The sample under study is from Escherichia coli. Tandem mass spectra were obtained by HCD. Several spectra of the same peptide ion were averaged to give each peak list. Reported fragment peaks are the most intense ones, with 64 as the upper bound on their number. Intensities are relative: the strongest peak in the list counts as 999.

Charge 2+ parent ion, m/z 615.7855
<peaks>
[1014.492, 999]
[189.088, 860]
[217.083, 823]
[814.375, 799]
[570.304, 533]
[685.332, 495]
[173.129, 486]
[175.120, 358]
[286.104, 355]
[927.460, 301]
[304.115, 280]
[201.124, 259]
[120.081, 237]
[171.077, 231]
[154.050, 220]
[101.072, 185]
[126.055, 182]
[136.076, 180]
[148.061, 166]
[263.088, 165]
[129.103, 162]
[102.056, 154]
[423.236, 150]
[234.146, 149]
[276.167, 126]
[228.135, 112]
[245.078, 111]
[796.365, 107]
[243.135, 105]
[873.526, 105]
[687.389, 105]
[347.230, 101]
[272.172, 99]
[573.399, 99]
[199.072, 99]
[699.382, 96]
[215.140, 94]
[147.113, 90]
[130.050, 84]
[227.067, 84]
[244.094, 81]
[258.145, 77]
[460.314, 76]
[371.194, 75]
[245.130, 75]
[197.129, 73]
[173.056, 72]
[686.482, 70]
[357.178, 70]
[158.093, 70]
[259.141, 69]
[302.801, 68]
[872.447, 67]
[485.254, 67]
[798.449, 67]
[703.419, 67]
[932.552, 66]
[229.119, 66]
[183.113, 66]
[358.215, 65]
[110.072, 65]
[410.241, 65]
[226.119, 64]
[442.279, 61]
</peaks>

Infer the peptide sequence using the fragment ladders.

Precursor m/z 615.7855, charge 2+, neutral mass 1229.556 Da.

y series from the C-terminal end, starting value H2O + H+ (19.018):
y1 175.120: +156.102 = R
y2 276.167: +101.047 = T
y3 423.236: +147.069 = F
y4 570.304: +147.068 = F
y5 685.332: +115.028 = D
y6 814.375: +129.043 = E
y7 927.460: +113.085 = L/I
y8 1014.492: +87.032 = S
Intact peptide (MH+) less the final y ion: 216.07 = a gap that fits D + T, or E + S (order open)

The b ions, taken from the N-terminus, build up from a proton (1.007):
b2 217.083: +216.076 = a gap that fits C + L/I, or D + T, or E + S (order open)
b3 304.115: +87.032 = S

Partial sequence: <gap 216.076>SLEDFFTR. L is written for L/I.

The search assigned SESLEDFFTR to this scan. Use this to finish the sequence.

Gap 216.076 -> SE (216.075)
Whole peptide: calculated 1229.556 Da, measured 1229.556.

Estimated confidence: firm, 99%
Ion assignments: 102.056 -> E immonium, 120.081 -> F immonium, 158.093 -> y1-NH3, 173.129 -> internal SL-CO, 175.120 -> y1, 183.113 -> internal SL-H2O, 189.088 -> a2, 199.072 -> b2-H2O, 201.124 -> internal SL, 215.140 -> internal LE-CO, 217.083 -> b2, 227.067 -> internal ED-H2O, 243.135 -> internal LE, 245.078 -> internal ED, 259.141 -> y2-NH3, 276.167 -> y2, 286.104 -> b3-H2O, 304.115 -> b3, 423.236 -> y3, 570.304 -> y4, 685.332 -> y5, 796.365 -> y6-H2O, 814.375 -> y6, 927.460 -> y7, 1014.492 -> y8